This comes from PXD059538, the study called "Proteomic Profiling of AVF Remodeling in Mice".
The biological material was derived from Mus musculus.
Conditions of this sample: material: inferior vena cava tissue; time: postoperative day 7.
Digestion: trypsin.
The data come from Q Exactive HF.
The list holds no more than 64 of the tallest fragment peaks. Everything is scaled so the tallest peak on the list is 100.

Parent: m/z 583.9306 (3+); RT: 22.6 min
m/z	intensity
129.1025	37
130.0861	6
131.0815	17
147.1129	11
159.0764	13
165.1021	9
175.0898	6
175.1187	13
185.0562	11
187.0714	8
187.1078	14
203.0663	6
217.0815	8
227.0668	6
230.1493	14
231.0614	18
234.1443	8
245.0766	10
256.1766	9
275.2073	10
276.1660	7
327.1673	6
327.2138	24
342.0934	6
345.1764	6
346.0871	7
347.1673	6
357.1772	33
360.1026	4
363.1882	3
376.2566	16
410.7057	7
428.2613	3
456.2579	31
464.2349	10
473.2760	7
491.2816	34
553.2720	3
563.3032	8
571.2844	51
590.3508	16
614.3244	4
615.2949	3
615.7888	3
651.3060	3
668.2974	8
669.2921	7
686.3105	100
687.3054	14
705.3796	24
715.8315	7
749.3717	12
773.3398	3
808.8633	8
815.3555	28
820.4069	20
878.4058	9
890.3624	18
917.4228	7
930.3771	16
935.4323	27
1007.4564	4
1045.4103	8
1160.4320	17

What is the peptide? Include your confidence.
RVAEDDEDDDVDTKK
Reliability: 99%
Close rivals: -

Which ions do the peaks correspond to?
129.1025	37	y1-H2O
130.0861	6	y1-NH3
131.0815	17	n/a
147.1129	11	y1
159.0764	13	n/a
165.1021	9	n/a
175.0898	6	n/a
175.1187	13	n/a
185.0562	11	n/a
187.0714	8	n/a
187.1078	14	n/a
203.0663	6	DD-CO internal
217.0815	8	DT internal
227.0668	6	ED-H2O internal
230.1493	14	TK internal
231.0614	18	DD internal
234.1443	8	n/a
245.0766	10	ED internal
256.1766	9	b2
275.2073	10	y2
276.1660	7	n/a
327.1673	6	DTK-H2O internal
327.2138	24	b3
342.0934	6	EDD-H2O internal
345.1764	6	DTK internal
346.0871	7	DDD internal
347.1673	6	n/a
357.1772	33	n/a
360.1026	4	EDD internal
363.1882	3	n/a
376.2566	16	y3
410.7057	7	y7 2+
428.2613	3	a4
456.2579	31	b4
464.2349	10	n/a
473.2760	7	y4-H2O
491.2816	34	y4
553.2720	3	b5-H2O
563.3032	8	n/a
571.2844	51	b5
590.3508	16	y5
614.3244	4	n/a
615.2949	3	n/a
615.7888	3	n/a
651.3060	3	n/a
668.2974	8	b6-H2O
669.2921	7	b6-NH3
686.3105	100	b6
687.3054	14	n/a
705.3796	24	y6
715.8315	7	n/a
749.3717	12	n/a
773.3398	3	n/a
808.8633	8	n/a
815.3555	28	b7
820.4069	20	y7
878.4058	9	n/a
890.3624	18	n/a
917.4228	7	y8-H2O
930.3771	16	b8
935.4323	27	y8
1007.4564	4	n/a
1045.4103	8	b9
1160.4320	17	b10